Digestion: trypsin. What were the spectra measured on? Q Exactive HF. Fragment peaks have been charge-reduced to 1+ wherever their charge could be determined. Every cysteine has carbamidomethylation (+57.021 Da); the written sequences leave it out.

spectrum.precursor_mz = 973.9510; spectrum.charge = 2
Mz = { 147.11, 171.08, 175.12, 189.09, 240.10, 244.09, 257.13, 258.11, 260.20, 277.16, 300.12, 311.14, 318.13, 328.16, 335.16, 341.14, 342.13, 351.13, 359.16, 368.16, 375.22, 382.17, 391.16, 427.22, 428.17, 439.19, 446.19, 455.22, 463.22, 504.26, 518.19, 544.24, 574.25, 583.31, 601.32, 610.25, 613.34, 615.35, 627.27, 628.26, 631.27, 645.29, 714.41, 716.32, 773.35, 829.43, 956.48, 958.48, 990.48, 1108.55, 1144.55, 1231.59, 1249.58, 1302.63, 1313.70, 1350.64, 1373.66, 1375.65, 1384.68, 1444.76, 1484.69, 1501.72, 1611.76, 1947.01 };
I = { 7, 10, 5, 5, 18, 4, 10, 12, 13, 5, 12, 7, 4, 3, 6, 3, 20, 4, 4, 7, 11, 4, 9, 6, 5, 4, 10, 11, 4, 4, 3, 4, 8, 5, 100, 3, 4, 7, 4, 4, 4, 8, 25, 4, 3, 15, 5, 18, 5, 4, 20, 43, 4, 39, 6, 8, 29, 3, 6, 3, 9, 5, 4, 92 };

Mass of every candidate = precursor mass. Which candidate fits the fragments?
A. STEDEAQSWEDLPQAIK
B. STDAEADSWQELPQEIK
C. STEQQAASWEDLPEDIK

Answer: C, STEQQAASWEDLPEDIK.

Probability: 0.99
Ion assignments: y1 = 147.11 | b2-H2O = 171.08 | b2 = 189.09 | internal EQ-H2O = 240.10 | internal QQ = 257.13 | internal EQ = 258.11 | y2 = 260.20 | b3-H2O = 300.12 | b3 = 318.13 | internal QQA = 328.16 | internal TEQ-H2O = 341.14 | internal PED = 342.13 | internal TEQ = 359.16 | y3 = 375.22 | b4 = 446.19 | internal EDLP = 455.22 | internal SWED = 518.19 | internal WEDL = 544.24 | b5 = 574.25 | y5-H2O = 583.31 | y5 = 601.32 | b6-H2O = 627.27 | b6-NH3 = 628.26 | b6 = 645.29 | y6 = 714.41 | b7 = 716.32 | y7 = 829.43 | y8 = 958.48 | y9 = 1144.55 | y10 = 1231.59 | y11 = 1302.63 | y12 = 1373.66 | y13-NH3 = 1484.69 | y13 = 1501.72 | y14-H2O = 1611.76